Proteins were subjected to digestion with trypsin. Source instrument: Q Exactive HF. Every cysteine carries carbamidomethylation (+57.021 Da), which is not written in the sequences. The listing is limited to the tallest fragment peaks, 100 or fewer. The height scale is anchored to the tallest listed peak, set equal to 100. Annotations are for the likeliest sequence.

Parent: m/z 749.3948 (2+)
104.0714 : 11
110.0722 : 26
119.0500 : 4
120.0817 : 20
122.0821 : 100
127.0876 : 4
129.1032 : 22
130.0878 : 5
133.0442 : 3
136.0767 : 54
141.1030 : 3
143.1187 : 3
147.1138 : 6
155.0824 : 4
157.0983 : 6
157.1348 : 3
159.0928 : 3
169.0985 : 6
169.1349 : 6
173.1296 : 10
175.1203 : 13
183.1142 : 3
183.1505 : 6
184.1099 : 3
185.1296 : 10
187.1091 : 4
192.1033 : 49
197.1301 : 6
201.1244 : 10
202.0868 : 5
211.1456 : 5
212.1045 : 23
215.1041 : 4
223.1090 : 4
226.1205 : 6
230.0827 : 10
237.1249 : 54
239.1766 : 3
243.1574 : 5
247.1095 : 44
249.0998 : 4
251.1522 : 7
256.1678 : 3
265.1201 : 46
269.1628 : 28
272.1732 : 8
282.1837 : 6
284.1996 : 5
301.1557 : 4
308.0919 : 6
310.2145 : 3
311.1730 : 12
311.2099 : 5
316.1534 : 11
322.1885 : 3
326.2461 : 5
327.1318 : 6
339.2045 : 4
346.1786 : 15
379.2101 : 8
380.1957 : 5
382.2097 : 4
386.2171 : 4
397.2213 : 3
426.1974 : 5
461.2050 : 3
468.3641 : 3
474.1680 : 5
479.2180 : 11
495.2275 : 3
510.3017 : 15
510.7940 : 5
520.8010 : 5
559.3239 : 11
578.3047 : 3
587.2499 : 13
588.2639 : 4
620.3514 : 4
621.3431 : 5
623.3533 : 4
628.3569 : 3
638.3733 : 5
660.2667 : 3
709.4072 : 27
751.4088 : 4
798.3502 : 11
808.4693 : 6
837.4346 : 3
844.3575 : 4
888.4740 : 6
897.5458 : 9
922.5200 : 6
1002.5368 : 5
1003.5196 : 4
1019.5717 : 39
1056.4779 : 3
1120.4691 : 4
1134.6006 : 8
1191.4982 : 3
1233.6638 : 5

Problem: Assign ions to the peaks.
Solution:
237.1249: a2
136.0767: Imm-Y
265.1201: b2
247.1095: b2-H2O
1019.5717: y9
269.1628: y2
709.4072: y6
110.0722: Imm-H
346.1786: b3-H2O
510.3017: y4
311.1730: int. PNV
479.2180: b4
316.1534: int. TVD
1134.6006: y10
379.2101: y3-H2O
251.1522: y2-H2O
808.4693: y7
327.1318: int. DPN
922.5200: y8
638.3733: y5
1233.6638: y11
380.1957: y3-NH3
621.3431: y5-NH3
1002.5368: y9-NH3
382.2097: int. PNVA
623.3533: int. PNVAQL
397.2213: y3
461.2050: b4-H2O

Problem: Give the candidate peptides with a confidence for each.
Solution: YTVDPNVAQLQHL [99%]

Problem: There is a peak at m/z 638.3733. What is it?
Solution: m/z 638.3733 is labelled y5, which refers to the last 5 residues (QLQHL), charge 1+.

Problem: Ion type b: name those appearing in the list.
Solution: b2 and b4.